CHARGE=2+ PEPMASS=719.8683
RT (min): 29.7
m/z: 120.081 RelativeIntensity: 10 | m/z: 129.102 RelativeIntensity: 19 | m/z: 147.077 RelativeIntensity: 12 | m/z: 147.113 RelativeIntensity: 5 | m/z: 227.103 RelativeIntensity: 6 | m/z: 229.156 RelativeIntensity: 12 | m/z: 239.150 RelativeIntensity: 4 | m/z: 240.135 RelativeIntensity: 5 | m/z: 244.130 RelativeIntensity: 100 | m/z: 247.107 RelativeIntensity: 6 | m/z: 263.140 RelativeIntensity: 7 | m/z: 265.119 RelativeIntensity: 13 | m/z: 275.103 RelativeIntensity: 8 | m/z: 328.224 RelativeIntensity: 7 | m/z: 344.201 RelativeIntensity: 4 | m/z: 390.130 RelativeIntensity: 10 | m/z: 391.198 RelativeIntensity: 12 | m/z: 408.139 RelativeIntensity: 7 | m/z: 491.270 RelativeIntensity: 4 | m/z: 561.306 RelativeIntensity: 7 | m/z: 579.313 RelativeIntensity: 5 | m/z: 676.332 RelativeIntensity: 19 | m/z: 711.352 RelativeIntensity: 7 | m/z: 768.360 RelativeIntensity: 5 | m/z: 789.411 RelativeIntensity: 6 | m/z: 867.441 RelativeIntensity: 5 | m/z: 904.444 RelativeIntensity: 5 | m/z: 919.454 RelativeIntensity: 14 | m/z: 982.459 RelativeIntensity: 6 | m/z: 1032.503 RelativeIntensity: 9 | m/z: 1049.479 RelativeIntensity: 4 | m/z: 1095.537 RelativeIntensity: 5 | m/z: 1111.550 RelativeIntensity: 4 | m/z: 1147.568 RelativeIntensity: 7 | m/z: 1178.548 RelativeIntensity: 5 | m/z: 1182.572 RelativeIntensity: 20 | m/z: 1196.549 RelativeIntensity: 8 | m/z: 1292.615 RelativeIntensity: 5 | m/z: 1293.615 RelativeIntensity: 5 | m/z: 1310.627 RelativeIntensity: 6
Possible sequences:
* KQSIDVMDDFLK 0.99
Matched intensity: 26%; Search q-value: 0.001; From protein: Uncharacterized protein (SAMN02745219_03056, A0A1M6L4V5); Protein positions: 83-94; Observed mass: 1437.722 Da; Peptide ends: one end was not made by the enzyme; Order taken from the database: M7-L11
Peak labels: 147.11 y1, 768.36 y6, 867.44 y7, 982.46 y8, 1095.54 y9, 1182.57 y10, 1310.63 y11, 1292.62 b11, 129.10 y1-18, 1293.62 y11-17, 239.15 b2-18, 240.14 b2-17, 711.35 p-17(2+), 120.08 imm F

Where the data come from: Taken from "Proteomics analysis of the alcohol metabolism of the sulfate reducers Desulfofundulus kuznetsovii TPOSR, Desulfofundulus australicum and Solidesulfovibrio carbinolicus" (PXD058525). Sample details: organism: Desulfofundulus kuznetsovii; strain: TPOSR; material: cells; genotype: wild type; treatment: electron donor: lactate (control); dose: 20 mM; time: mid-exponential phase; setting: 55 °C. Enzyme used for proteolysis: trypsin. Acquisition: HCD on Orbitrap Exploris 480.